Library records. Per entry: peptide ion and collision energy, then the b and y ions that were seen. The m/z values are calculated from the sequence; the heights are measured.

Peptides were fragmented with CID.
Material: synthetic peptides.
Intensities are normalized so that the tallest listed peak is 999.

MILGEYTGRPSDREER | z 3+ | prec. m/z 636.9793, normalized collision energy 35
• ion 217.11: 274 "y3^2"
• ion 245.13: 96 "b2"
• ion 295.16: 120 "y4^2"
• ion 304.16: 179 "y2"
• ion 352.67: 10 "y5^2"
• ion 358.22: 39 "b3"
• ion 396.19: 14 "y6^2"
• ion 415.24: 42 "b4"
• ion 433.20: 35 "y3"
• ion 444.71: 71 "y7^2"
• ion 511.26: 27 "b9^2"
• ion 522.76: 89 "y8^2"
• ion 544.28: 154 "b5"
• ion 551.27: 62 "y9^2"
• ion 559.79: 17 "b10^2"
• ion 589.31: 102 "y4"
• ion 601.80: 133 "y10^2"
• ion 603.30: 41 "b11^2"
• ion 660.82: 21 "b12^2"
• ion 683.33: 186 "y11^2"
• ion 704.33: 33 "y5"
• ion 707.34: 8 "b6"
• ion 738.87: 65 "b13^2"
• ion 747.85: 78 "y12^2"
• ion 776.36: 505 "y13^2"
• ion 791.36: 22 "y6"
• ion 803.39: 764 "b14^2"
• ion 808.39: 9 "b7"
• ion 832.90: 999 "y14^2"
• ion 865.41: 20 "b8"
• ion 867.91: 345 "b15^2"
• ion 888.42: 30 "y7"
• ion 889.45: 180 "y15^2"
• ion 1021.51: 31 "b9"
• ion 1044.52: 2 "y8"
• ion 1101.54: 10 "y9"
• ion 1118.57: 9 "b10"
• ion 1205.60: 1 "b11"
• ion 1320.63: 65 "b12"
• ion 1476.73: 2 "b13"

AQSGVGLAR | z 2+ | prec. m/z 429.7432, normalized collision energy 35
• ion 175.12: 43 "y1"
• ion 200.10: 356 "b2"
• ion 246.16: 71 "y2"
• ion 258.17: 2 "y5^2"
• ion 286.68: 2 "y6^2"
• ion 287.14: 78 "b3"
• ion 330.20: 8 "y7^2"
• ion 344.16: 18 "b4"
• ion 359.24: 27 "y3"
• ion 394.22: 49 "y8^2"
• ion 416.26: 282 "y4"
• ion 443.22: 98 "b5"
• ion 500.25: 13 "b6"
• ion 515.33: 51 "y5"
• ion 572.35: 215 "y6"
• ion 613.33: 27 "b7"
• ion 659.38: 999 "y7"
• ion 684.37: 33 "b8"
• ion 787.44: 1 "y8"

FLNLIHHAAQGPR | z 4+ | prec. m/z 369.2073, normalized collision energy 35
• ion 136.59: 14 "y2^2"
• ion 165.10: 22 "y3^2"
• ion 175.12: 47 "y1"
• ion 229.13: 88 "y4^2"
• ion 261.16: 138 "b2"
• ion 264.65: 14 "y5^2"
• ion 272.17: 106 "y2"
• ion 291.82: 26 "y8^3"
• ion 300.17: 9 "y6^2"
• ion 316.18: 64 "b8^3"
• ion 329.19: 472 "y3"
• ion 329.51: 472 "y9^3"
• ion 339.86: 286 "b9^3"
• ion 368.70: 2 "y7^2"
• ion 375.20: 49 "b3"
• ion 401.55: 68 "b11^3"
• ion 405.22: 967 "y11^3"
• ion 433.90: 9 "b12^3"
• ion 437.23: 807 "y8^2"
• ion 438.25: 177 "b7^2"
• ion 442.92: 999 "y12^3"
• ion 457.25: 284 "y4"
• ion 473.77: 218 "b8^2"
• ion 488.29: 136 "b4"
• ion 493.77: 222 "y9^2"
• ion 509.29: 478 "b9^2"
• ion 528.29: 47 "y5"
• ion 550.31: 88 "y10^2"
• ion 573.31: 35 "b10^2"
• ion 599.33: 39 "y6"
• ion 601.37: 12 "b5"
• ion 601.83: 12 "b11^2"
• ion 650.35: 1 "b12^2"
• ion 736.38: 10 "y7"
• ion 738.43: 7 "b6"
• ion 875.49: 1 "b7"
• ion 946.53: 2 "b8"
• ion 1017.56: 1 "b9"

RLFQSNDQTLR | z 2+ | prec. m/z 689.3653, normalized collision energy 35
• ion 270.19: 15 "b2"
• ion 288.20: 24 "y2"
• ion 389.25: 34 "y3"
• ion 417.21: 29 "y7^2"
• ion 417.26: 29 "b3"
• ion 431.21: 9 "b7^2"
• ion 481.24: 14 "y8^2"
• ion 495.24: 3 "b8^2"
• ion 517.31: 865 "y4"
• ion 545.32: 98 "b4"
• ion 545.77: 98 "b9^2"
• ion 554.77: 5 "y9^2"
• ion 602.31: 5 "b10^2"
• ion 611.31: 7 "y10^2"
• ion 632.34: 55 "y5"
• ion 632.35: 55 "b5"
• ion 746.38: 62 "y6"
• ion 746.39: 62 "b6"
• ion 833.41: 54 "y7"
• ion 861.42: 999 "b7"
• ion 961.47: 26 "y8"
• ion 989.48: 68 "b8"
• ion 1090.53: 69 "b9"
• ion 1108.54: 75 "y9"
• ion 1203.61: 127 "b10"
• ion 1221.62: 96 "y10"

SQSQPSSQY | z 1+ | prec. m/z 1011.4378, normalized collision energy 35
• ion 303.13: 5 "b3"
• ion 397.17: 15 "y3"
• ion 431.19: 18 "b4"
• ion 484.20: 13 "y4"
• ion 528.24: 16 "b5"
• ion 581.26: 999 "y5"
• ion 615.27: 55 "b6"
• ion 702.31: 68 "b7"
• ion 709.32: 48 "y6"
• ion 796.35: 132 "y7"
• ion 830.36: 207 "b8"
• ion 924.41: 6 "y8"

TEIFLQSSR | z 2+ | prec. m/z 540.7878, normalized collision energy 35
• ion 175.12: 25 "y1"
• ion 231.10: 530 "b2"
• ion 239.12: 5 "y4^2"
• ion 262.15: 86 "y2"
• ion 344.18: 284 "b3"
• ion 349.18: 259 "y3"
• ion 369.20: 17 "y6^2"
• ion 425.74: 269 "y7^2"
• ion 477.24: 370 "y4"
• ion 490.26: 29 "y8^2"
• ion 491.25: 183 "b4"
• ion 590.33: 379 "y5"
• ion 604.33: 166 "b5"
• ion 732.39: 164 "b6"
• ion 737.39: 884 "y6"
• ion 819.42: 70 "b7"
• ion 850.48: 999 "y7"
• ion 906.46: 30 "b8"
• ion 979.52: 5 "y8"

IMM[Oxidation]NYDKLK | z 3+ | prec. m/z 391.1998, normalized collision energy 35
• ion 147.11: 53 "y1"
• ion 194.65: 15 "y3^2"
• ion 245.13: 47 "b2"
• ion 252.16: 6 "y4^2"
• ion 260.20: 56 "y2"
• ion 333.69: 363 "y5^2"
• ion 456.70: 33 "b7^2"
• ion 503.32: 42 "y4"
• ion 506.21: 30 "b4"
• ion 513.24: 6 "b8^2"
• ion 529.75: 999 "y8^2"
• ion 666.38: 8 "y5"
• ion 669.27: 6 "b5"
• ion 780.43: 12 "y6"
• ion 784.30: 4 "b6"
• ion 912.40: 8 "b7"
• ion 927.46: 1 "y7"

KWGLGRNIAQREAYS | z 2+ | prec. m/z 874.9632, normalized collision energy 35
• ion 269.11: 20 "y2"
• ion 315.18: 14 "b2"
• ion 340.15: 16 "y3"
• ion 372.20: 8 "b3"
• ion 463.27: 4 "b8^2"
• ion 469.19: 9 "y4"
• ion 469.24: 9 "y8^2"
• ion 485.29: 23 "b4"
• ion 526.26: 10 "y9^2"
• ion 542.31: 15 "b5"
• ion 562.82: 30 "b10^2"
• ion 604.31: 30 "y10^2"
• ion 625.29: 85 "y5"
• ion 632.82: 160 "y11^2"
• ion 640.87: 262 "b11^2"
• ion 689.37: 83 "y12^2"
• ion 698.41: 107 "b6"
• ion 705.39: 423 "b12^2"
• ion 740.91: 212 "b13^2"
• ion 753.35: 128 "y6"
• ion 810.92: 289 "y14^2"
• ion 812.45: 128 "b7"
• ion 822.44: 999 "b14^2"
• ion 824.39: 134 "y7"
• ion 925.54: 63 "b8"
• ion 937.47: 95 "y8"
• ion 996.57: 123 "b9"
• ion 1051.52: 178 "y9"
• ion 1124.63: 100 "b10"
• ion 1207.62: 11 "y10"
• ion 1264.64: 33 "y11"
• ion 1280.73: 3 "b11"
• ion 1377.72: 5 "y12"
• ion 1409.78: 1 "b12"
• ion 1434.74: 4 "y13"
• ion 1480.81: 1 "b13"

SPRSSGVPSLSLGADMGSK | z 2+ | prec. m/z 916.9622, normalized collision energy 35
• ion 291.17: 56 "y3"
• ion 341.19: 49 "b3"
• ion 422.21: 466 "y4"
• ion 428.22: 26 "b9^2"
• ion 428.23: 26 "b4"
• ion 433.21: 14 "y9^2"
• ion 489.75: 4 "y10^2"
• ion 515.26: 35 "b5"
• ion 528.28: 20 "b11^2"
• ion 533.27: 9 "y11^2"
• ion 537.23: 135 "y5"
• ion 572.28: 115 "b6"
• ion 608.27: 72 "y6"
• ion 613.33: 127 "b13^2"
• ion 631.33: 27 "y13^2"
• ion 665.29: 257 "y7"
• ion 671.35: 807 "b7"
• ion 703.35: 9 "y15^2"
• ion 706.36: 27 "b15^2"
• ion 746.87: 31 "y16^2"
• ion 768.40: 64 "b8"
• ion 778.38: 166 "y8"
• ion 800.39: 64 "b17^2"
• ion 824.92: 255 "y17^2"
• ion 843.91: 44 "b18^2"
• ion 855.43: 118 "b9"
• ion 865.41: 326 "y9"
• ion 873.45: 167 "y18^2"
• ion 968.52: 248 "b10"
• ion 978.49: 51 "y10"
• ion 1055.55: 159 "b11"
• ion 1065.52: 40 "y11"
• ion 1162.58: 999 "y12"
• ion 1168.63: 289 "b12"
• ion 1225.65: 102 "b13"
• ion 1261.65: 39 "y13"
• ion 1296.69: 167 "b14"
• ion 1318.67: 33 "y14"
• ion 1405.70: 22 "y15"
• ion 1411.72: 749 "b15"
• ion 1492.73: 72 "y16"
• ion 1542.76: 125 "b16"
• ion 1599.78: 83 "b17"
• ion 1648.83: 6 "y17"
• ion 1686.81: 55 "b18"

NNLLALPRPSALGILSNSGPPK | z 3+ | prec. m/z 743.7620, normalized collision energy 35
• ion 229.09: 35 "b2"
• ion 243.14: 6 "y5^2"
• ion 244.17: 14 "y2"
• ion 300.16: 8 "y6^2"
• ion 341.22: 109 "y3"
• ion 342.18: 188 "b3"
• ion 398.24: 33 "y4"
• ion 400.22: 12 "y8^2"
• ion 455.26: 81 "b4"
• ion 485.27: 26 "y5"
• ion 495.30: 8 "b9^2"
• ion 526.30: 60 "b5"
• ion 541.81: 8 "y11^2"
• ion 574.33: 14 "b11^2"
• ion 577.33: 25 "y12^2"
• ion 599.31: 80 "y6"
• ion 620.85: 10 "y13^2"
• ion 630.87: 63 "b12^2"
• ion 639.38: 117 "b6"
• ion 659.39: 94 "b13^2"
• ion 669.37: 29 "y14^2"
• ion 686.35: 220 "y7"
• ion 715.93: 219 "b14^2"
• ion 736.44: 6 "b7"
• ion 772.47: 225 "b15^2"
• ion 795.95: 551 "y16^2"
• ion 799.43: 121 "y8"
• ion 815.99: 148 "b16^2"
• ion 852.49: 323 "y17^2"
• ion 873.01: 26 "b17^2"
• ion 888.01: 850 "y18^2"
• ion 892.54: 34 "b8"
• ion 912.51: 52 "y9"
• ion 916.52: 88 "b18^2"
• ion 944.55: 999 "y19^2"
• ion 945.03: 999 "b19^2"
• ion 969.54: 62 "y10"
• ion 989.59: 12 "b9"
• ion 993.56: 89 "b20^2"
• ion 1001.10: 268 "y20^2"
• ion 1042.09: 46 "b21^2"
• ion 1076.62: 3 "b10"
• ion 1082.62: 10 "y11"
• ion 1147.66: 5 "b11"
• ion 1153.66: 5 "y12"
• ion 1240.69: 3 "y13"
• ion 1260.74: 2 "b12"
• ion 1317.76: 7 "b13"
• ion 1337.74: 5 "y14"
• ion 1430.85: 3 "b14"
• ion 1543.93: 1 "b15"